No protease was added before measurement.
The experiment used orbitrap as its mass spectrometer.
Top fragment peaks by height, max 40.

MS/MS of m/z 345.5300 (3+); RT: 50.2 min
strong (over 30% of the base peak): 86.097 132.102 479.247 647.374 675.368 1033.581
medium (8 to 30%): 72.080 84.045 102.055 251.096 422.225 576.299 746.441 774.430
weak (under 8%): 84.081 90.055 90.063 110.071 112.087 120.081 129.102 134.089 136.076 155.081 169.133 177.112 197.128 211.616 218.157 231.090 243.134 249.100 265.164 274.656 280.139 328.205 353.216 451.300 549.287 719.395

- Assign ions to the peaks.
  72.080 immonium V | 84.045 immonium E-H2O | 86.097 immonium L/I | 102.055 immonium E | 110.071 immonium H | 112.087 immonium R-NH3 | 132.102 y1 | 155.081 int(GP) | 169.133 int(PV-CO) | 197.128 int(PV) | 211.616 b3(2+) | 243.134 y2-H2O | 280.139 b5-NH3(2+) | 353.216 int(GPVV) | 422.225 b3 | 479.247 b4 | 576.299 b5 | 647.374 a6 | 675.368 b6 | 746.441 a7 | 774.430 b7

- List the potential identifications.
  #1 RQHGPVVEL, 0.99

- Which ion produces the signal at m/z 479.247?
  That's b4 at m/z 479.247, in other words the first 4 residues (RQHG), charge 1+.

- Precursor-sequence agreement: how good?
  Against the calculated m/z of 345.5296, the error is +1.2 ppm.

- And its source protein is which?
  E3 ubiquitin-protein ligase HERC2 (HERC2, O95714), residues 4412 to 4420.

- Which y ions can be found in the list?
  y1.